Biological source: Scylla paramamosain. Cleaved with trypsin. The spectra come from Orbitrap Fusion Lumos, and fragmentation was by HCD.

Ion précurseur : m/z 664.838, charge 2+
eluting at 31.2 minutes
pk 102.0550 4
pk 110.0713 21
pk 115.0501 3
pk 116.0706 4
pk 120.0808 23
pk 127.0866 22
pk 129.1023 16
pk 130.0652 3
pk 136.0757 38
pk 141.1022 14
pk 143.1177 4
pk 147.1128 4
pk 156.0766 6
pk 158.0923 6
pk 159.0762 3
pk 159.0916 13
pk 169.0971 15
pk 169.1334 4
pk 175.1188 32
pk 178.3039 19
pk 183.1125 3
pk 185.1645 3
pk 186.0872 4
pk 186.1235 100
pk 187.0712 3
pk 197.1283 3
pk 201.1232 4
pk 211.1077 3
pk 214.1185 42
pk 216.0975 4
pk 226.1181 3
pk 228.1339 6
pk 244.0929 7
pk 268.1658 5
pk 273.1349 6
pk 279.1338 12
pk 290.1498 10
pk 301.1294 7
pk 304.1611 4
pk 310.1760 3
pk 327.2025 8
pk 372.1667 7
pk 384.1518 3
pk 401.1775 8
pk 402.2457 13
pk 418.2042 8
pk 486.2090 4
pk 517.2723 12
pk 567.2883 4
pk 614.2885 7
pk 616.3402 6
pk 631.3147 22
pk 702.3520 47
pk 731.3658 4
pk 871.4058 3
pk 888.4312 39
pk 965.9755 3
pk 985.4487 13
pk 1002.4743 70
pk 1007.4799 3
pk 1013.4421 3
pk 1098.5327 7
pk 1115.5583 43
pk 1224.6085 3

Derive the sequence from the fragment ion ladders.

The precursor ion (m/z 664.838, charge 2+) has a neutral mass of 1327.661 Da.

y ladder as read from the C-terminus, with water plus a proton (19.018) as the base:
y1 175.1188: +156.1010 = R
y2 304.1611: +129.0423 = E
y3 418.2042: +114.0431 = N
y4 517.2723: +99.0681 = V
y5 631.3147: +114.0424 = N
y6 702.3520: +71.0373 = A
y7 888.4312: +186.0792 = W
y8 1002.4743: +114.0431 = N
y9 1115.5583: +113.0840 = L/I
Intact peptide (MH+) less the final y ion: 213.11 = perhaps G + R, or N + V (order unknown)

b series read N-terminus first; origin at a proton (1.007):
b2 214.1185: +213.1112 = perhaps G + R, or N + V (order unknown)
b3 327.2025: +113.0840 = L/I

So far the sequence reads [213.1112]LNWANVNER, with masses in place of the unread parts. L = Leu or Ile.

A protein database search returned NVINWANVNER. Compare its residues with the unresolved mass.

- NV: calculated 213.111, observed 213.1112
Total: 1327.663 Da calculated, 1327.661 Da from the precursor.

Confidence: 99%
Peaks accounted for: [(175.1188, "y1"), (304.1611, "y2"), (418.2042, "y3"), (517.2723, "y4"), (631.3147, "y5"), (702.3520, "y6"), (888.4312, "y7"), (1002.4743, "y8"), (1115.5583, "y9"), (214.1185, "b2"), (327.2025, "b3"), (158.0923, "y1-NH3"), (401.1775, "y3-NH3"), (614.2885, "y5-NH3"), (871.4058, "y7-NH3"), (985.4487, "y8-NH3"), (1098.5327, "y9-NH3"), (310.1760, "b3-NH3"), (186.1235, "a2"), (186.0872, "int AN"), (216.0975, "int NE-CO"), (228.1339, "int IN"), (244.0929, "int NE"), (273.1349, "int NW-CO"), (301.1294, "int NW"), (372.1667, "int NWA"), (486.2090, "int NWAN"), (102.0550, "immonium E"), (159.0916, "immonium W")]